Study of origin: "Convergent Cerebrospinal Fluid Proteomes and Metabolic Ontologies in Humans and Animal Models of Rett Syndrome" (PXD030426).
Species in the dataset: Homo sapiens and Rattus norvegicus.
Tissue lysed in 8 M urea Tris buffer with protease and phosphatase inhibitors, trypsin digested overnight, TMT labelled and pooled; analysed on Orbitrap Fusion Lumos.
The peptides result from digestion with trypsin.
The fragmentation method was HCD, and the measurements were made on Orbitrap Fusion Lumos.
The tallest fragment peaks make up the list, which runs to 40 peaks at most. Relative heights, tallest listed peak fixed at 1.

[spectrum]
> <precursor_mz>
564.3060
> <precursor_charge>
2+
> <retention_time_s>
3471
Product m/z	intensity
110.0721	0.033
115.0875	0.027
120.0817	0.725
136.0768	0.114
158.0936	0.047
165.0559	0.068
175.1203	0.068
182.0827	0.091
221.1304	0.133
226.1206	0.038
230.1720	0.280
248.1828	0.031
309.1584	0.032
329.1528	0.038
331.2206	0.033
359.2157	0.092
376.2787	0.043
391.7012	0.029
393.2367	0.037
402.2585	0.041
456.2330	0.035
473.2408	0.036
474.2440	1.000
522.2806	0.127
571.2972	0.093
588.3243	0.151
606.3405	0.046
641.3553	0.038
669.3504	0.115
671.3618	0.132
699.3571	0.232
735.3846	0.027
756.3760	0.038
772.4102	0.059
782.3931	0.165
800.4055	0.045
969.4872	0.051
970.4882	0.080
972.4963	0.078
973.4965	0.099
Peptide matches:
* (tmt)-YEFLNGR: probable, 95%
Modified residues: a TMT 6/10/11-plex tag on the N-terminus
Elemental formula: C49[13C]4H79N12[15N]O14
Theoretical neutral mass: 1126.5974 Da
Error: +0.0 ppm
Intensity explained: 35%
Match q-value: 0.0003
From protein: Plasminogen (PLG, P00747)
Precursor neutral mass: 1126.597 Da
Assignments:
| m/z | ion |
|---|---|
| 120.0817 | immonium F |
| 136.0768 | immonium Y |
| 158.0936 | y_1-NH3 |
| 175.1203 | y_1 |
| 230.1720 | whole tag |
| 393.2367 | b_1 |
| 522.2806 | b_2 |
| 606.3405 | y_5 |
| 641.3553 | a_3 |
| 669.3504 | b_3 |
| 735.3846 | y_6 |